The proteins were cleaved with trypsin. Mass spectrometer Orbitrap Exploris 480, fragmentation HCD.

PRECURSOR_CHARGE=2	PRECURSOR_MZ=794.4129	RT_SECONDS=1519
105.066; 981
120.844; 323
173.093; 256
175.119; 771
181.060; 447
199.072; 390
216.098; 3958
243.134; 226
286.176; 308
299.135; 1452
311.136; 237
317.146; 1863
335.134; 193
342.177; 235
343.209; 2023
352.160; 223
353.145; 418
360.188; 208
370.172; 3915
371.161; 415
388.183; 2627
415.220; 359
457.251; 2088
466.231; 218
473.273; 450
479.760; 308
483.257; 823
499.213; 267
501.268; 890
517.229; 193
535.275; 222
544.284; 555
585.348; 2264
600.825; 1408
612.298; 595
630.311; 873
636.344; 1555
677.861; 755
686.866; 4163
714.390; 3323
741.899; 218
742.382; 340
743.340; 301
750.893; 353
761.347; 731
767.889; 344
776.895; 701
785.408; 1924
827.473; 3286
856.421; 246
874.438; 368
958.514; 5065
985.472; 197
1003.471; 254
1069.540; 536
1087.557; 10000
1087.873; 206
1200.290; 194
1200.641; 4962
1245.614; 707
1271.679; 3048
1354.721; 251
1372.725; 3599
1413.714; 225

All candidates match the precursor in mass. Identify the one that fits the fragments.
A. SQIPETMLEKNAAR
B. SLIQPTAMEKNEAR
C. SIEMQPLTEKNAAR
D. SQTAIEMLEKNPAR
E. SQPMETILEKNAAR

The answer is D. Number of matched b and y ions: 6 for A, 3 for B, 3 for C, 27 for D and 6 for E.

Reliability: 0.99
Peak labels: 173.093 (TA internal), 175.119 (y1), 199.072 (b2-NH3), 216.098 (b2), 243.134 (IE internal), 286.176 (TAI internal), 299.135 (b3-H2O), 317.146 (b3), 343.209 (y3), 360.188 (a4), 370.172 (b4-H2O), 388.183 (b4), 415.220 (TAIE internal), 457.251 (y4), 473.273 (a5), 479.760 (y8++), 483.257 (b5-H2O), 501.268 (b5), 535.275 (y9-H2O++), 544.284 (y9++), 585.348 (y5), 600.825 (y10++), 612.298 (b6-H2O), 630.311 (b6), 636.344 (y11++), 677.861 (y12-H2O++), 686.866 (y12++), 714.390 (y6), 742.382 (y13-NH3++), 743.340 (b7-H2O), 750.893 (y13++), 761.347 (b7), 785.408 (precursor-H2O++), 827.473 (y7), 856.421 (b8-H2O), 874.438 (b8), 958.514 (y8), 985.472 (b9-H2O), 1003.471 (b9), 1069.540 (y9-H2O), 1087.557 (y9), 1200.641 (y10), 1245.614 (b11), 1271.679 (y11), 1354.721 (y12-H2O), 1372.725 (y12), 1413.714 (b13)